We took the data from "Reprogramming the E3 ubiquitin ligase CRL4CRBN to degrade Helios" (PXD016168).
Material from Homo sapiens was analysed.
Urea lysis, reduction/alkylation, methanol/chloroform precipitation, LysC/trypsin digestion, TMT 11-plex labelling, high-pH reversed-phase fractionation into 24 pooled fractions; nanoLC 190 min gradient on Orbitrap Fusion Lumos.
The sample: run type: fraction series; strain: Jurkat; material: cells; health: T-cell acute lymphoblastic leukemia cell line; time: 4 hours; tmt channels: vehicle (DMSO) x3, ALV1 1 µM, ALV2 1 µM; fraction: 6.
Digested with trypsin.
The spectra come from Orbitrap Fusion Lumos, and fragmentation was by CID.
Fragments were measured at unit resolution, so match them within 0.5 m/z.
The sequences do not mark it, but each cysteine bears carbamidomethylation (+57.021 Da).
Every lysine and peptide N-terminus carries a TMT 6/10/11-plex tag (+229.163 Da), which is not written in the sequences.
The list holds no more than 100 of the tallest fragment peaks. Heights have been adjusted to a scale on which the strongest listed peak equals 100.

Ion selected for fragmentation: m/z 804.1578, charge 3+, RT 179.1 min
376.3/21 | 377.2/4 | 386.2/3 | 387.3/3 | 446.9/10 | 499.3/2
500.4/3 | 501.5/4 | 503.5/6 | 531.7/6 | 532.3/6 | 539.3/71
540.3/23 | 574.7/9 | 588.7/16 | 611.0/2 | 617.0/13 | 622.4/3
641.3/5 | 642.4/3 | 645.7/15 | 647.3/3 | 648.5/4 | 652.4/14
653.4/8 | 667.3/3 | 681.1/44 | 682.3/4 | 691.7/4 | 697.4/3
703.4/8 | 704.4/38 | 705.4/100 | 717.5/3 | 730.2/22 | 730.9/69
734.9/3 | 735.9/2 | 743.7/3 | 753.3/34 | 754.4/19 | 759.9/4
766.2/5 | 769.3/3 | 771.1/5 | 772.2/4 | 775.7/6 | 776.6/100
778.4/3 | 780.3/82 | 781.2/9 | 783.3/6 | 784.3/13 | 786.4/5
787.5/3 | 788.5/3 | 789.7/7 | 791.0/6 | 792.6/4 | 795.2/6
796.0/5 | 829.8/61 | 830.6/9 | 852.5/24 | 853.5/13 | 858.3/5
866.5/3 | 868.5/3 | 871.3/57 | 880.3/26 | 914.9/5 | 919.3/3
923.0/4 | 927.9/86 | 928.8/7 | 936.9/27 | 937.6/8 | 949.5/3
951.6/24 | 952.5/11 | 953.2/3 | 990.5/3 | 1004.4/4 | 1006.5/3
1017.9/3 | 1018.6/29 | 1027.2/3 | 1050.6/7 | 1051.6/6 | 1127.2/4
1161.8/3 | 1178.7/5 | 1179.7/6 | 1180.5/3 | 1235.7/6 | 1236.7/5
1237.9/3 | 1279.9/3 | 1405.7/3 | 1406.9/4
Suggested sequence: VALQHNLGIGGAVVVTLYK - secure, 99%
Mods: only the fixed ones
Molecular formula: C106[13C]8H190N26[15N]2O28
Theoretical neutral mass: 2409.4513 Da
Precursor mass error: +0.1 ppm
Explained intensity: 50%
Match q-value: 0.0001
Species: Homo sapiens
Stretches of unproven order: V1-L3, G8-I9
Fragment assignments: 376.3 [y1], 446.9 [b6++], 539.3 [y2], 540.3 [y2 13C], 588.7 [b9++], 617.0 [b10++], 641.3 [b4], 642.4 [b4 13C], 645.7 [b11++], 652.4 [y3], 681.1 [b12++], 703.4 [y12++], 730.9 [b13++], 753.3 [y4], 754.4 [y4 13C], 759.9 [y13++], 778.4 [b5], 780.3 [b14++], 829.8 [b15++], 852.5 [y5], 853.5 [y5 13C], 880.3 [b16++], 936.9 [b17++], 949.5 [y16++], 951.6 [y6], 952.5 [y6 13C], 1018.6 [b18++], 1050.6 [y7], 1178.7 [y9], 1235.7 [y10], 1236.7 [y10 13C]